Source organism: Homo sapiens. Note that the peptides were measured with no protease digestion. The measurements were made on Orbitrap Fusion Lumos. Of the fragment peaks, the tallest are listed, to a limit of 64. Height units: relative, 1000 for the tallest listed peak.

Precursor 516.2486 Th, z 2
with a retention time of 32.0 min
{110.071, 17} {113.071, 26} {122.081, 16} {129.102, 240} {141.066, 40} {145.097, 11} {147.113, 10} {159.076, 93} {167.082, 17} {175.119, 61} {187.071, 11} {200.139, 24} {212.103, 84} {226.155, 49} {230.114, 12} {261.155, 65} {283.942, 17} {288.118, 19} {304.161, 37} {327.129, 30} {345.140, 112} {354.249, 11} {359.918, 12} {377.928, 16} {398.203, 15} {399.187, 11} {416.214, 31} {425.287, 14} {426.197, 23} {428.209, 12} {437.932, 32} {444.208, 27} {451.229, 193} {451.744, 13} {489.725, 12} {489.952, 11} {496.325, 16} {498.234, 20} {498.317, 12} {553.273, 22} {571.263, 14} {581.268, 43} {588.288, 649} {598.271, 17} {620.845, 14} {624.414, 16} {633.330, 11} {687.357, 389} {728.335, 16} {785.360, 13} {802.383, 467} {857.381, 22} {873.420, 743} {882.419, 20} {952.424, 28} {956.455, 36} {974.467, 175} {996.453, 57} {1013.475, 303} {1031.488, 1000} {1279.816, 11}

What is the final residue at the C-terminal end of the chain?
R = arginine.

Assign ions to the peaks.
175.119 (y1 +R), 304.161 (y2 +E), 451.229 (y3 +F), 588.288 (y4 +H), 687.357 (y5 +V), 802.383 (y6 +D), 873.420 (y7 +A), 974.467 (y8 +T), 159.076 (b2 +GT), 230.114 (b3 +A), 345.140 (b4 +D), 444.208 (b5 +V), 581.268 (b6 +H), 728.335 (b7 +F), 857.381 (b8 +E), 571.263 (y4-NH3), 785.360 (y6-NH3), 428.209 (y7-H2O++), 956.455 (y8-H2O), 141.066 (b2-H2O), 212.103 (b3-H2O), 327.129 (b4-H2O), 426.197 (b5-H2O), 416.214 (a5), 553.273 (a6), 1031.488 (parent), 187.071 (internal AD), 288.118 (internal TAD), 110.071 (imm. H)

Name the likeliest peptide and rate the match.
GTADVHFER - confident

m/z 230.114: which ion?
m/z: 230.114 | Ion: b3 | Description: the first 3 residues (GTA), charge 1+